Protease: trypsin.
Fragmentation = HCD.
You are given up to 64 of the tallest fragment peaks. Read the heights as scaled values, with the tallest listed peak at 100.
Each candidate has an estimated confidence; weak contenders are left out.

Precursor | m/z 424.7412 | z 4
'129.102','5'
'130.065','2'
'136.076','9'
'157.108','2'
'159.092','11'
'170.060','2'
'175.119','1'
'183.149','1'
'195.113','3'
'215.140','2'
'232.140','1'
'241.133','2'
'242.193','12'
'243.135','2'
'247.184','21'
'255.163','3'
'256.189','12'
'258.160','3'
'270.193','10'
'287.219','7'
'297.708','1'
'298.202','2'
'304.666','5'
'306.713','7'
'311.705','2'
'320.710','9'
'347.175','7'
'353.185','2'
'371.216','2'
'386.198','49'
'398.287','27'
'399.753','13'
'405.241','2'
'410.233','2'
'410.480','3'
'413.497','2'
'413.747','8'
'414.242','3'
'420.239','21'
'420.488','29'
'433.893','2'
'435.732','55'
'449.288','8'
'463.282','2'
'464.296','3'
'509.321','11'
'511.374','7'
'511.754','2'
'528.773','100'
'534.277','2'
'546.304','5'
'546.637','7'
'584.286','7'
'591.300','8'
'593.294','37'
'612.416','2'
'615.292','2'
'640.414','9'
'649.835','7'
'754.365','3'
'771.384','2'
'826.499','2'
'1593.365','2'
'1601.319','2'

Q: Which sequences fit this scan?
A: {"RLKLEWVYGYRGR": "99%"}

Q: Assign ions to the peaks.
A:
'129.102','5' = ?
'130.065','2' = ?
'136.076','9' = Imm-Y
'157.108','2' = y1-H2O
'159.092','11' = Imm-W
'170.060','2' = ?
'175.119','1' = y1
'183.149','1' = ?
'195.113','3' = ?
'215.140','2' = LE-CO internal
'232.140','1' = y2
'241.133','2' = ?
'242.193','12' = ?
'243.135','2' = LE internal
'247.184','21' = b4-H2O²⁺
'255.163','3' = ?
'256.189','12' = b4²⁺
'258.160','3' = ?
'270.193','10' = b2
'287.219','7' = ?
'297.708','1' = ?
'298.202','2' = ?
'304.666','5' = y5²⁺
'306.713','7' = ?
'311.705','2' = b5-H2O²⁺
'320.710','9' = b5²⁺
'347.175','7' = ?
'353.185','2' = ?
'371.216','2' = y3-NH3
'386.198','49' = y6²⁺
'398.287','27' = b3
'399.753','13' = ?
'405.241','2' = b6-NH3²⁺
'410.233','2' = ?
'410.480','3' = ?
'413.497','2' = ?
'413.747','8' = b6²⁺
'414.242','3' = ?
'420.239','21' = prec-H2O⁴⁺
'420.488','29' = prec-NH3⁴⁺
'433.893','2' = ?
'435.732','55' = y7²⁺
'449.288','8' = ?
'463.282','2' = b7²⁺
'464.296','3' = ?
'509.321','11' = ?
'511.374','7' = b4
'511.754','2' = ?
'528.773','100' = y8²⁺
'534.277','2' = y4-NH3
'546.304','5' = ?
'546.637','7' = ?
'584.286','7' = y9-H2O²⁺
'591.300','8' = y5-NH3
'593.294','37' = y9²⁺
'612.416','2' = a5
'615.292','2' = ?
'640.414','9' = b5
'649.835','7' = y10²⁺
'754.365','3' = y6-NH3
'771.384','2' = y6
'826.499','2' = b6
'1593.365','2' = ?
'1601.319','2' = ?

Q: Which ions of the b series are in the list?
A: b2, b3, b4, b5, b6 and b7.

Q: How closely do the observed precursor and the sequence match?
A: Theoretical m/z = 424.7415, thus error = -0.7 ppm.

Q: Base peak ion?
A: The ion observed at m/z 528.773 is y8²⁺. It represents the last 8 residues (WVYGYRGR), charge 2+.